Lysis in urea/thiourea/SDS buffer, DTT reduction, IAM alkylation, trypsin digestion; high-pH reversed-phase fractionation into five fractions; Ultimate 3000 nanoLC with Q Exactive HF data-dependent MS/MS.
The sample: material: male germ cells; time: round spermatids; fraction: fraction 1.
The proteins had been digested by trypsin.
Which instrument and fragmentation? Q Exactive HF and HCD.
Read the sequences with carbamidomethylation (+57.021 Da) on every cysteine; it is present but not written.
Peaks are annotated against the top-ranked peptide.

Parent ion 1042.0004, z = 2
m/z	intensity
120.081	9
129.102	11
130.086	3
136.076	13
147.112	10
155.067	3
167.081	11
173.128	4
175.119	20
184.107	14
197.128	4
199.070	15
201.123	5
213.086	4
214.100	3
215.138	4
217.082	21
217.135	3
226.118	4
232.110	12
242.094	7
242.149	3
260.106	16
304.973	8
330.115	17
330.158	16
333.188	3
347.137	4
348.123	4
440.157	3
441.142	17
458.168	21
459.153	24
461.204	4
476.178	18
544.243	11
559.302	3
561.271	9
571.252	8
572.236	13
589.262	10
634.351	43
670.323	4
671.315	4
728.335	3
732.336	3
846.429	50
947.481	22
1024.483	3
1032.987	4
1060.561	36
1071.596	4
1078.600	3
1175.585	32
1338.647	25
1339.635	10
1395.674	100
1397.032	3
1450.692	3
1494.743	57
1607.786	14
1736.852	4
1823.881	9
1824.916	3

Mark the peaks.
* 175.119 = y(1) +R
* 634.351 = y(6)
* 846.429 = y(8) +PD
* 947.481 = y(9) +T
* 1060.561 = y(10) +L
* 1175.585 = y(11) +D
* 1338.647 = y(12) +Y
* 1395.674 = y(13) +G
* 1494.743 = y(14) +V
* 1736.852 = y(16) +EI
* 1823.881 = y(17) +S
* 260.106 = b(2) +QM
* 347.137 = b(3) +S
* 476.178 = b(4) +E
* 589.262 = b(5) +I
* 242.094 = b(2)-18
* 330.115 = b(3)-17
* 458.168 = b(4)-18
* 459.153 = b(4)-17
* 571.252 = b(5)-18
* 572.236 = b(5)-17
* 670.323 = b(6)-18
* 671.315 = b(6)-17
* 728.335 = b(7)-17
* 232.110 = a(2)
* 561.271 = a(5)
* 1032.987 = parent-18^2
* 197.128 = int. LT-18
* 199.070 = int. SE-18
* 213.086 = int. PD
* 215.138 = int. LT
* 217.082 = int. SE
* 348.123 = int. MSE
* 461.204 = int. MSEI
* 136.076 = immonium Y

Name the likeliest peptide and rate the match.
QMSEIVGYDLTPDSGTTLR 0.99

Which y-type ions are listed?
y1, y6, y8, y9, y10, y11, y12, y13, y14, y16 and y17.